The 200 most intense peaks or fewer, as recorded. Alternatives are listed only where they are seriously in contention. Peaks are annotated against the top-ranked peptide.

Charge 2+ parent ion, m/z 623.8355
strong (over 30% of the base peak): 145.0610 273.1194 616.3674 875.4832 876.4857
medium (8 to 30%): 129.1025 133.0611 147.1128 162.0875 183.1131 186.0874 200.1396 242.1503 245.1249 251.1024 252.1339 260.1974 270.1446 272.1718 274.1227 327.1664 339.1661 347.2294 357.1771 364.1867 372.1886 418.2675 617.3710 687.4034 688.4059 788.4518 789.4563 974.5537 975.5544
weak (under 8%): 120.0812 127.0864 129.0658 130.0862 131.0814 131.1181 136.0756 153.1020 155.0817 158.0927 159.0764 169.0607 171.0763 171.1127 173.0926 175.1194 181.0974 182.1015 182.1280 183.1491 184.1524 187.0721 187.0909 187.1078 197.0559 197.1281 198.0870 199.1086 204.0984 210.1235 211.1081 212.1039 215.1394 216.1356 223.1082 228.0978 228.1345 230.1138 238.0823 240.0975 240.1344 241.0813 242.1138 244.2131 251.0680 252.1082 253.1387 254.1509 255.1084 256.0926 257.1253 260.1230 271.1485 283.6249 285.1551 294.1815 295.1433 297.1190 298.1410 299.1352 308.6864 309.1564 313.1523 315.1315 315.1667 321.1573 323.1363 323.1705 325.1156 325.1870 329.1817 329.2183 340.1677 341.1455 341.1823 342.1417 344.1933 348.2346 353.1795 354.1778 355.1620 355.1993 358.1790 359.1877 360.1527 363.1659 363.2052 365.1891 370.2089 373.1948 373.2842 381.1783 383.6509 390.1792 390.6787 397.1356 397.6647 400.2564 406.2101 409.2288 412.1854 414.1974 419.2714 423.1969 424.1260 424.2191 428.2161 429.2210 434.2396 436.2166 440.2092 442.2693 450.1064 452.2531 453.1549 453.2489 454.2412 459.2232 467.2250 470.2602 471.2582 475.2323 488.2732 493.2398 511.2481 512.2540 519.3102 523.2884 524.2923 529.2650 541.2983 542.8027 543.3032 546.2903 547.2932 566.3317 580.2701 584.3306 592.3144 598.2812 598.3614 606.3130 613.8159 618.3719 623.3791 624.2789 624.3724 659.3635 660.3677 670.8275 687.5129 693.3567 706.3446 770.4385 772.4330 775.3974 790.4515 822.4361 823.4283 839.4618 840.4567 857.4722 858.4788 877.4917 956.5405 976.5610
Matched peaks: 129.1025 = y1-H2O, 130.0862 = y1-NH3, 131.0814 = internal-AS-CO, 145.0610 = b2, 147.1128 = y1, 155.0817 = internal-TA-H2O, 158.0927 = internal-GQ-CO, 159.0764 = internal-AS, 171.1127 = internal-PT-CO, 173.0926 = internal-TA, 181.0974 = internal-PT-H2O, 182.1015 = internal-PT-H2O iso1, 186.0874 = internal-GQ, 187.0909 = internal-GQ iso1, 187.1078 = internal-VS, 199.1086 = internal-PT, 200.1396 = internal-QV-CO, 228.1345 = internal-QV, 242.1138 = internal-STA-H2O, 245.1249 = a3, 252.1339 = internal-TAP-H2O, 253.1387 = internal-TAP-H2O iso1, 255.1084 = b3-H2O, 256.0926 = b3-NH3, 260.1230 = internal-STA, 260.1974 = y2, 270.1446 = internal-TAP, 271.1485 = internal-TAP iso1, 273.1194 = b3, 274.1227 = b3 iso1, 285.1551 = internal-GQV, 308.6864 = y6++, 315.1667 = internal-QVS, 329.2183 = y3-H2O, 341.1823 = internal-APTA, 344.1933 = a4, 347.2294 = y3, 348.2346 = y3 iso1, 354.1778 = b4-H2O, 355.1620 = b4-NH3, 357.1771 = internal-STAP, 358.1790 = internal-STAP iso1, 372.1886 = b4, 373.1948 = b4 iso1, 400.2564 = y4-H2O, 418.2675 = y4, 419.2714 = y4 iso1, 459.2232 = b5, 470.2602 = internal-PTASL, 519.3102 = y5, 542.8027 = y11-H2O++, 543.3032 = y11-H2O++ iso1, 598.3614 = y6-H2O, 616.3674 = y6, 617.3710 = y6 iso1, 618.3719 = y6 iso2, 687.4034 = y7, 688.4059 = y7 iso1, 770.4385 = y8-H2O, 788.4518 = y8, 789.4563 = y8 iso1, 857.4722 = y9-H2O, 858.4788 = y9-H2O iso1, 875.4832 = y9, 876.4857 = y9 iso1, 877.4917 = y9 iso2, 956.5405 = y10-H2O, 974.5537 = y10, 975.5544 = y10 iso1, 976.5610 = y10 iso2
Proposed sequence: SGQVSTAPTASLK - confident, 99%
Error: -0.0 ppm | Explained intensity: 63% | Bonds covered: 11 of 12 | Neutral mass: 1245.656 Da

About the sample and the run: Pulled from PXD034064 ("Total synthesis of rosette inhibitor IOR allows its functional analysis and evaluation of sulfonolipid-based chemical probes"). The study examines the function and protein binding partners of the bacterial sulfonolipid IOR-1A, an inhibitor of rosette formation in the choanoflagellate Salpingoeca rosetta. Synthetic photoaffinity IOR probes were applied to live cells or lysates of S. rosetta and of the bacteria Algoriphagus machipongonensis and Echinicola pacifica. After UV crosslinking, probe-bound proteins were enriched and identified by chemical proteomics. The protease here was trypsin.